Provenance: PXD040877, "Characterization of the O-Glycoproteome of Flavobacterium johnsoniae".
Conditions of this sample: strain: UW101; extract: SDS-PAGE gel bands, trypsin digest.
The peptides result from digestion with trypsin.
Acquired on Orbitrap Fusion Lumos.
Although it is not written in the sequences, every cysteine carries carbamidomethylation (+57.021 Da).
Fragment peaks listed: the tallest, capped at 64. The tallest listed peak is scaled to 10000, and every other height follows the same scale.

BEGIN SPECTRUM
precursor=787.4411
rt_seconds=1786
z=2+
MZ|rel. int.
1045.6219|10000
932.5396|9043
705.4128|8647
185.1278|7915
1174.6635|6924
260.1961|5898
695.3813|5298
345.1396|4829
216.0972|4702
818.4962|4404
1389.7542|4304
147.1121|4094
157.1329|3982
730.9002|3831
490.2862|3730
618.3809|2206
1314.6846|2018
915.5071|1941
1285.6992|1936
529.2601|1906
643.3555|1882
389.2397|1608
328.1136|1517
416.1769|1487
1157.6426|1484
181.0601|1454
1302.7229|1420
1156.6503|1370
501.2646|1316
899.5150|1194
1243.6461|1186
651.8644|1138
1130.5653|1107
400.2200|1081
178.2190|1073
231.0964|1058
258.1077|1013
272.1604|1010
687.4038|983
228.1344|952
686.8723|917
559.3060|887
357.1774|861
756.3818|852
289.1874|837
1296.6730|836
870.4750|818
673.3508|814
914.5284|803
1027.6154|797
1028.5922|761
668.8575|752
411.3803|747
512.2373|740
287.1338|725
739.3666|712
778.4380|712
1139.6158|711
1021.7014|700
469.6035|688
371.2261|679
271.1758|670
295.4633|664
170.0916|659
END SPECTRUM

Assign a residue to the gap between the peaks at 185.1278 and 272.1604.
It works out to 87.0326, which fits serine (S) (residue mass 87.0320).

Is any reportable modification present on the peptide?
No.

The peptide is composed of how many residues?
Length: 14 residues.

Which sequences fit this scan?
IASQELNISKTELK
Reliability: 99%

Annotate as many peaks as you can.
147.1121 is y1 | 260.1961 is y2 | 389.2397 is y3 | 490.2862 is y4 | 618.3809 is y5 | 705.4128 is y6 | 818.4962 is y7 | 932.5396 is y8 | 1045.6219 is y9 | 1174.6635 is y10 | 1302.7229 is y11 | 651.8644 is y11++ | 1389.7542 is y12 | 695.3813 is y12++ | 730.9002 is y13++ | 185.1278 is b2 | 272.1604 is b3 | 400.2200 is b4 | 529.2601 is b5 | 756.3818 is b7 | 1314.6846 is b12 | 371.2261 is y3-H2O | 687.4038 is y6-H2O | 914.5284 is y8-H2O | 915.5071 is y8-NH3 | 1027.6154 is y9-H2O | 1028.5922 is y9-NH3 | 1156.6503 is y10-H2O | 1157.6426 is y10-NH3 | 1285.6992 is y11-NH3 | 643.3555 is y11-NH3++ | 686.8723 is y12-NH3++ | 512.2373 is b5-NH3 | 739.3666 is b7-NH3 | 1296.6730 is b12-H2O | 157.1329 is a2 | 501.2646 is a5 | 778.4380 is precursor-H2O++ | 216.0972 is internal-SQ | 228.1344 is internal-LN | 231.0964 is internal-TE | 258.1077 is internal-QE | 287.1338 is internal-ASQ | 345.1396 is internal-SQE | 357.1774 is internal-ELN | 416.1769 is internal-ASQE

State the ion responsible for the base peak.
The signal at m/z 1045.6219 corresponds to y9, namely the last 9 residues (LNISKTELK), charge 1+.

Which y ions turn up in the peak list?
y1, y2, y3, y4, y5, y6, y7, y8, y9, y10, y11, y12 and y13.

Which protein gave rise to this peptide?
Outer membrane efflux protein (Fjoh_1353, A5FK84), residues 274 to 287.

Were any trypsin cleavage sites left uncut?
Cleavage did not occur after K10; the total is 1.